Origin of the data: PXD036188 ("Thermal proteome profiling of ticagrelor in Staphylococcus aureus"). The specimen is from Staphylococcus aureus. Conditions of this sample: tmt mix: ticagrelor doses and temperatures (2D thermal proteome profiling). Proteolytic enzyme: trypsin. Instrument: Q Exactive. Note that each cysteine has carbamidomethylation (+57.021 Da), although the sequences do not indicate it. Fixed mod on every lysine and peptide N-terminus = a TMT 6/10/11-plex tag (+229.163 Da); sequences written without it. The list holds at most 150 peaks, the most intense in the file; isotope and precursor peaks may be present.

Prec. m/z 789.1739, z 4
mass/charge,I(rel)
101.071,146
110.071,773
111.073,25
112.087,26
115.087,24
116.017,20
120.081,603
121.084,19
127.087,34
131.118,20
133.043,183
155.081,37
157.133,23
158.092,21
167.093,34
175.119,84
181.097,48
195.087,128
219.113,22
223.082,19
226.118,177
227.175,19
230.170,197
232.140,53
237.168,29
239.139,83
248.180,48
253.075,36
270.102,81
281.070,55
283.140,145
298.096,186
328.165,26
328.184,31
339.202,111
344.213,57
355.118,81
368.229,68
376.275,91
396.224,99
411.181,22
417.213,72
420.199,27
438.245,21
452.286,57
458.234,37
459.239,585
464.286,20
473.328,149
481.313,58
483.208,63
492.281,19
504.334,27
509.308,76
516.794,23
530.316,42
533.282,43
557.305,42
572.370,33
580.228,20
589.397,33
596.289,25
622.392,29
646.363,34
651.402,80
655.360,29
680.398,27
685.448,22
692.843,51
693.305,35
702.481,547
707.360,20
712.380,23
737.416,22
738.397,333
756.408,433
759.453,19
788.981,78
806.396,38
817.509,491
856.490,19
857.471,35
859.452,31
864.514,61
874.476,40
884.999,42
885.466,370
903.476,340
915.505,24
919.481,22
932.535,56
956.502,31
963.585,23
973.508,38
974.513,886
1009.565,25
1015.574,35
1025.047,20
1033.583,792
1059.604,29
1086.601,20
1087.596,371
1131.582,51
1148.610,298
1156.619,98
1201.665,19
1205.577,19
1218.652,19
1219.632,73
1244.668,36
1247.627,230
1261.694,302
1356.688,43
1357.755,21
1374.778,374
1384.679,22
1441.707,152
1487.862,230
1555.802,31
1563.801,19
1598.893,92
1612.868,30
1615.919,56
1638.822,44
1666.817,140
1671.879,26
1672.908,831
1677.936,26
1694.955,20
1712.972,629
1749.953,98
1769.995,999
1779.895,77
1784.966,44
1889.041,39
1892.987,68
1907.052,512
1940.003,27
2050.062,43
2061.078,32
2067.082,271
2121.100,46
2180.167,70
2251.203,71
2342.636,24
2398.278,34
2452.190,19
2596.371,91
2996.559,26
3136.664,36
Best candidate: NDVPTFAICHGPQILIDTDDLKGR - near certain, 99%
Modifications: only the fixed ones | Elemental formula: C133[13C]8H227N35[15N]2O42S | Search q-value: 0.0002 | Source protein: Uncharacterized protein SAV1875 (SAV1875, P0A0K0) | Residues: 97-120 | Protein's organism: Staphylococcus aureus
Annotation: 1769.995 (y(14)) | 974.513 (b(7)) | 1033.583 (y(7)) | 110.071 (imm H) | 1712.972 (y(13)) | 120.081 (imm F) | 459.239 (b(2)) | 702.481 (y(4)) | 1907.052 (y(15)) | 817.509 (y(5)) | 756.408 (b(5)) | 1374.778 (y(10)) | 1087.596 (b(8)) | 885.466 (b(6)-H2O) | 903.476 (b(6)) | 738.397 (b(5)-H2O) | 1261.694 (y(9)) | 1148.610 (y(8)) | 2067.082 (y(16)) | 1487.862 (y(11)) | 1247.627 (b(9)) | 230.170 (whole tag) | 298.096 (CH internal) | 133.043 (imm C(cam)) | 226.118 (PQ internal) | 1441.707 (b(11)) | 101.071 (imm Q) | 283.140 (GPQ internal) | 1666.817 (b(13)) | 195.087 (HG internal) | 339.202 (PQI internal) | 396.224 (GPQI internal) | 1598.893 (y(12)-NH3) | 2596.371 (y(21)) | 175.119 (y(1)) | 270.102 (CH-CO internal) | 355.118 (CHG internal) | 1779.895 (b(14)) | 1219.632 (a(9)) | 417.213 (PTFA internal) | 2251.203 (y(18)) | 2180.167 (y(17)) | 1892.987 (b(15)) | 452.286 (PQIL internal) | 344.213 (b(1)) | 1615.919 (y(12)) | 932.535 (y(6)) | 232.140 (y(2)) | 1131.582 (y(8)-NH3) | 692.843 (b(10)++) | 2121.100 (b(17)) | 1638.822 (a(13)) | 2050.062 (y(16)-NH3) | 1356.688 (a(10)) | 530.316 (a(3)) | 1889.041 (y(15)-H2O) | 155.081 (GP internal) | 1244.668 (y(9)-NH3) | 1015.574 (y(7)-H2O) | 167.093 (HG-CO internal) | 2398.278 (y(19)) | 127.087 (GP-CO internal) | 589.397 (y(3)) | 572.370 (y(3)-NH3) | 956.502 (b(7)-H2O) | 1059.604 (a(8)) | 655.360 (b(4)) | 420.199 (HGPQ internal) | 680.398 (PQILID internal) | 112.087 (imm R-NH3) | 111.073 (imm H isotope) | 915.505 (y(6)-NH3) | 219.113 (FA internal) | 1384.679 (b(10)) | 411.181 (ICH internal) | 158.092 (y(1)-NH3) | 1357.755 (y(10)-NH3) | 1694.955 (y(13)-H2O) | 1025.047 (y(16)-H2O++) | 121.084 (imm F isotope) | 2452.190 (b(20)) | 227.175 (IL internal)